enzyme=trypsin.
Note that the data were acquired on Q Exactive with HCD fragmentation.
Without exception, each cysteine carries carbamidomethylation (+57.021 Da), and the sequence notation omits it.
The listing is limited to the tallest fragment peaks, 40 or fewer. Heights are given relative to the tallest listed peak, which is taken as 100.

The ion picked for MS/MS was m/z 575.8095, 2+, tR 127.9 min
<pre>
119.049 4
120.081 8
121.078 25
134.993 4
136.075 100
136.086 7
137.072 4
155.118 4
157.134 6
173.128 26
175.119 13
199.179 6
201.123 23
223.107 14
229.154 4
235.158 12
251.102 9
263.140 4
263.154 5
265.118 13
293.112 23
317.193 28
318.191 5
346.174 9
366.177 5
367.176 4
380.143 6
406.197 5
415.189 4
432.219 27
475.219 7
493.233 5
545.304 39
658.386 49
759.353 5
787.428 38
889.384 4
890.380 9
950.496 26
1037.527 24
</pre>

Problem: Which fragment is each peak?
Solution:
136.075,Imm-Y
173.128,a2
175.119,y1
201.123,b2
223.107,int(SY-CO)
251.102,int(SY)
265.118,int(YE-CO)
293.112,int(YE)
317.193,y3
346.174,b3-H2O
380.143,int(SYE)
406.197,int(YEL)
415.189,y4-NH3
432.219,y4
475.219,b4-H2O
493.233,b4
545.304,y5
658.386,y6
787.428,y7
950.496,y8
1037.527,y9

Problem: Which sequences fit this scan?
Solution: LSYELIDAAR (high)

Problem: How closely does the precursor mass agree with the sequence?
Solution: The calculated m/z equals 575.8088; accordingly, the error equals +1.3 ppm.

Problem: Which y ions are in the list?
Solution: y1, y3, y4, y5, y6, y7, y8 and y9.